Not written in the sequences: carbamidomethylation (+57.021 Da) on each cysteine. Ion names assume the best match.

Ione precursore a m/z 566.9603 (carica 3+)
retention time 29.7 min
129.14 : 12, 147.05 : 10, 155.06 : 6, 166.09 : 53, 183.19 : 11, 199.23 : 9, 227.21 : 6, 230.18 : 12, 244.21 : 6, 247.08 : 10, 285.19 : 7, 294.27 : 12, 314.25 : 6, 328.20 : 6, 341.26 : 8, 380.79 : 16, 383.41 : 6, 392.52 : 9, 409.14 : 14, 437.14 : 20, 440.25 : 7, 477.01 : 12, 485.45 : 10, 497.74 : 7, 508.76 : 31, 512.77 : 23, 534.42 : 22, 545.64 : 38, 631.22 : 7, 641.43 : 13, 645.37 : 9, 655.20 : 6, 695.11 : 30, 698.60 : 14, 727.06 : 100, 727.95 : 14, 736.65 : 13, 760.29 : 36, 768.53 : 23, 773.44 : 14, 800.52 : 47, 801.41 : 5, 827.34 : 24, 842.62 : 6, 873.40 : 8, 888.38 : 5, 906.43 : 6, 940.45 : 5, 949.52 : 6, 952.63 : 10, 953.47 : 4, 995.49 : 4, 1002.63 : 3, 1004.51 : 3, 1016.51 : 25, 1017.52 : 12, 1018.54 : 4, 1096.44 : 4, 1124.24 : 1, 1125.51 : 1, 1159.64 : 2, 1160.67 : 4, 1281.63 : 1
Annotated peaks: 147.05: y1 +K | 294.27: y2 +M(+15.99) | 1016.51: y9 | 508.76: y9++ | 1281.63: y12 +AGH | 641.43: y12++ | 698.60: y13++ +N | 727.06: y14++ +G | 800.52: y15++ +M(+15.99) | 247.08: b2 +VM(+15.99) | 534.42: b11++ | 129.14: y1-H2O | 1017.52: y9 M+1
Putative peptide: VM(+15.99)GNAGHPSSLKPIM(+15.99)K (70%)

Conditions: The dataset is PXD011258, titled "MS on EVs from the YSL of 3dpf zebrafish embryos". The material is from Danio rerio. Experimental condition: material: extracellular vesicles. Protease for the digest: trypsin. The instrument in this experiment was LTQ Orbitrap; ions were fragmented by HCD. MS2 resolution: low (0.5 m/z tolerance).